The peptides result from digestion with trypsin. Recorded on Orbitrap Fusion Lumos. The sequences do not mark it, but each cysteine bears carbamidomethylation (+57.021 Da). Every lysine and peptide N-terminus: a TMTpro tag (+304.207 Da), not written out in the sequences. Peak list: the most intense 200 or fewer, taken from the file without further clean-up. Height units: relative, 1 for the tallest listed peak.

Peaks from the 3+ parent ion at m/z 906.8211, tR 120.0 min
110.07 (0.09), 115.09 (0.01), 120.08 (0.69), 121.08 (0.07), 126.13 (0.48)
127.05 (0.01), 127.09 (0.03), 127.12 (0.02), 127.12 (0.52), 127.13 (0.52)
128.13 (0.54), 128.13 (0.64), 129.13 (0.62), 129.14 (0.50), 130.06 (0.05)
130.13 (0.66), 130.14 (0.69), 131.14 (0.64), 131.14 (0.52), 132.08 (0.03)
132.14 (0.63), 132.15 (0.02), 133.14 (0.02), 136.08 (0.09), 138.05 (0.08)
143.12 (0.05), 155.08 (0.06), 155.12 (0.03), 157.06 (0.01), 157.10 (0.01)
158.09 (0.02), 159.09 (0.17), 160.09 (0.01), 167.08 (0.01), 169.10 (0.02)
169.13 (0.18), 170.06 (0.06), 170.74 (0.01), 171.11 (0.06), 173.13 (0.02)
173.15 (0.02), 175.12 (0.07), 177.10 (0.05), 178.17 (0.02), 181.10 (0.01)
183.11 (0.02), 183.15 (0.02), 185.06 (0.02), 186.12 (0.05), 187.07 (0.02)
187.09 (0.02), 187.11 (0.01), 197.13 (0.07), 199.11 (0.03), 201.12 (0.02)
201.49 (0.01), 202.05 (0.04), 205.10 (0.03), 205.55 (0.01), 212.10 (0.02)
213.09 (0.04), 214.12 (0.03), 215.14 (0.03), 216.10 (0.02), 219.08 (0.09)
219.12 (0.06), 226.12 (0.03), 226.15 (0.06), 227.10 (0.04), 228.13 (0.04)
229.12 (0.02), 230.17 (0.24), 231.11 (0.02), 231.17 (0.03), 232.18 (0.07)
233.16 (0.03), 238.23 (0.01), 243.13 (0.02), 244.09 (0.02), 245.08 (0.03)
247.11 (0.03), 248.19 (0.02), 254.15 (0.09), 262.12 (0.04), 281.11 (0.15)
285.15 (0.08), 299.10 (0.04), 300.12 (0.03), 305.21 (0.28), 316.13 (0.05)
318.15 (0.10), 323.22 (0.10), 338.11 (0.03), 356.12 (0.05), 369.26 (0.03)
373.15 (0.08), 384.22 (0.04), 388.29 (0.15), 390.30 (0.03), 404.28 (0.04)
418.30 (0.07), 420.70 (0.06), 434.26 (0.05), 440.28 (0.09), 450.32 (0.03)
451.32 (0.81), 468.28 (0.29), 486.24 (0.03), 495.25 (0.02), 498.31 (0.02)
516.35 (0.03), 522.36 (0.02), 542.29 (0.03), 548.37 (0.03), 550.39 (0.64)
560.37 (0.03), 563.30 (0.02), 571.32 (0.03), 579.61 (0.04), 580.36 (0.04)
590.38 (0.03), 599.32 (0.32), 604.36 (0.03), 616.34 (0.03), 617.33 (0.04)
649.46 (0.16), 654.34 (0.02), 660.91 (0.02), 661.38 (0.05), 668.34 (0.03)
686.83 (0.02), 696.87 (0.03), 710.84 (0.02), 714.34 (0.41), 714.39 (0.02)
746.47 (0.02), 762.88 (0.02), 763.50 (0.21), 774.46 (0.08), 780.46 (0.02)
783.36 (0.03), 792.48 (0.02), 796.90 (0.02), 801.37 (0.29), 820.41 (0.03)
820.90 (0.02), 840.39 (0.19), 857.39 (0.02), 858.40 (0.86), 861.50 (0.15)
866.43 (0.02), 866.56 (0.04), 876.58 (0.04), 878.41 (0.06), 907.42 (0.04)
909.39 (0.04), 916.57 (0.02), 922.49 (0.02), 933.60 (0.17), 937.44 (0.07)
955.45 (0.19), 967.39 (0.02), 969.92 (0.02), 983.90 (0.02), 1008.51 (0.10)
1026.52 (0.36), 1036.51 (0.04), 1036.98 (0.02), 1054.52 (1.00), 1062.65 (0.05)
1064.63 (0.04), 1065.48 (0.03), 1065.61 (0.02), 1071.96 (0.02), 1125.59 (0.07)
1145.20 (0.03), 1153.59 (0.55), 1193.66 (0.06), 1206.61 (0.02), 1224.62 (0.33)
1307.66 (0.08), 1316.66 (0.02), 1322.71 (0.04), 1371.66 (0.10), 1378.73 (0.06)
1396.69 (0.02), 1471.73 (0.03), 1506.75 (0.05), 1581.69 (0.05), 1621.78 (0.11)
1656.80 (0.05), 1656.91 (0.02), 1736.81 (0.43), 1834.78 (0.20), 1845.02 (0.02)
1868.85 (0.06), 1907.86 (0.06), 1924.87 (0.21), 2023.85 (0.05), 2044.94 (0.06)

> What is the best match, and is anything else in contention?
YMN[Deamidated]SGPVVAM[Oxidation]VWEGLNVVK (secure)

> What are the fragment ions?
126.13 reporter ion, 127.09 internal-GP-CO, 127.12 reporter ion, 127.12 reporter ion, 127.13 reporter ion, 128.13 reporter ion, 128.13 reporter ion, 129.13 reporter ion, 129.14 reporter ion, 130.13 reporter ion, 130.14 reporter ion, 131.14 reporter ion, 131.14 reporter ion, 132.14 reporter ion, 132.15 reporter ion, 133.14 reporter ion, 136.08 Imm-Y, 143.12 internal-VA-CO, 155.08 internal-GP, 159.09 Imm-W, 160.09 Imm-W isotope, 169.13 internal-PV-CO, 171.11 internal-VA, 186.12 internal-NV-CO, 187.07 internal-EG, 197.13 internal-PV, 214.12 internal-NV, 219.08 internal-AM[Oxidation], 219.12 internal-M[Oxidation]V-CO, 228.13 internal-LN, 247.11 internal-M[Oxidation]V, 254.15 internal-GPV, 285.15 internal-GLN, 305.21 whole tag, 316.13 internal-WE, 318.15 internal-VAM[Oxidation], 373.15 internal-WEG, 384.22 internal-GLNV, 440.28 a1, 451.32 y1, 468.28 b1, 486.24 internal-WEGL, 550.39 y2, 571.32 a2, 599.32 b2, 649.46 y3, 714.34 b3, 746.47 y4-NH3, 763.50 y4, 783.36 b4-H2O, 801.37 b4, 840.39 b5-H2O, 858.40 b5, 876.58 y5, 916.57 y6-NH3, 933.60 y6, 937.44 b6-H2O, 955.45 b6, 1026.52 a7, 1036.51 b7-H2O, 1054.52 b7, 1062.65 y7, 1125.59 a8, 1153.59 b8, 1206.61 b9-H2O, 1224.62 b9, 1307.66 b10-CH4SO, 1371.66 b10, 1656.80 b12

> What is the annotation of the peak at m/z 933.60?
The peak at m/z 933.60 is the ion y6, which here means the last 6 residues (GLNVVK), charge 1+.

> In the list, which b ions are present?
b1, b2, b3, b4, b5, b6, b7, b8, b9, b10 and b12.

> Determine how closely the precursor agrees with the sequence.
From the calculated m/z, 906.8212, an error of -0.1 ppm follows.

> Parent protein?
Nucleoside diphosphate kinase B (Nme2, Q01768), residues 67 to 85; the same sequence is also encoded elsewhere (other genes: 2).